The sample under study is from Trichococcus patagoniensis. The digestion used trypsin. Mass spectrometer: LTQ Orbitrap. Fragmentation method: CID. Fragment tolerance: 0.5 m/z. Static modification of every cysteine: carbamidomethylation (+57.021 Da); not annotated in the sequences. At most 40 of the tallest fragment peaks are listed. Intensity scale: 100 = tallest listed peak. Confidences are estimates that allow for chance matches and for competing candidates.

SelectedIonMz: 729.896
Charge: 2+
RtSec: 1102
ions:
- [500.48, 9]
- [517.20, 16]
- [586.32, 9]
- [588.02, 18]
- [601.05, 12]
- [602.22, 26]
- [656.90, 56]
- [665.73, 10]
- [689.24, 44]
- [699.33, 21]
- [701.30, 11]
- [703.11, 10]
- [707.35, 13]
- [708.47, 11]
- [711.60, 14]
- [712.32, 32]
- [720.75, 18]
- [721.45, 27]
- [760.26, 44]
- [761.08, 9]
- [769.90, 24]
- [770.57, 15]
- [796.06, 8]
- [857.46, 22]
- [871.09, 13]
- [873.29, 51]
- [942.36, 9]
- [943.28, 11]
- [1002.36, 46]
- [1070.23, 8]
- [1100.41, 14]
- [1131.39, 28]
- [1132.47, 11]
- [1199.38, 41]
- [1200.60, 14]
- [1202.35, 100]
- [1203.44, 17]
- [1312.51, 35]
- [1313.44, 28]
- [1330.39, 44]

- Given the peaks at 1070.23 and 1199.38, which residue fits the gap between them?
  Gap of 129.15 observed, consistent with residue mass 129.04 for glutamate (E).

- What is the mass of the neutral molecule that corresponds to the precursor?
  With 1.00728 as the proton mass, (m/z − 1.00728) × 2 = 1457.777 Da.

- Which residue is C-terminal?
  It is lysine (K).

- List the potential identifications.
  KQAEELATAQELK (confidence 0.99)

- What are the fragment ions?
  y4 517.20; y5 588.02; b12++ or y12-H2O++ 656.90; y12++ 665.73; y6 689.24; b6 699.33; prec-H2O++ 720.75; y7 760.26; y7 M+1 761.08; y8 873.29; b9 942.36; y9 1002.36; b10 1070.23; y10 1131.39; y10 M+1 1132.47; b11 1199.38; y11 1202.35; y11 M+1 1203.44; b12 1312.51; y12 1330.39

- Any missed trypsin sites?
  Yes, 1: after K1.

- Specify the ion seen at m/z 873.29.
  Identity of m/z 873.29: y8 - the last 8 residues (LATAQELK), charge 1+.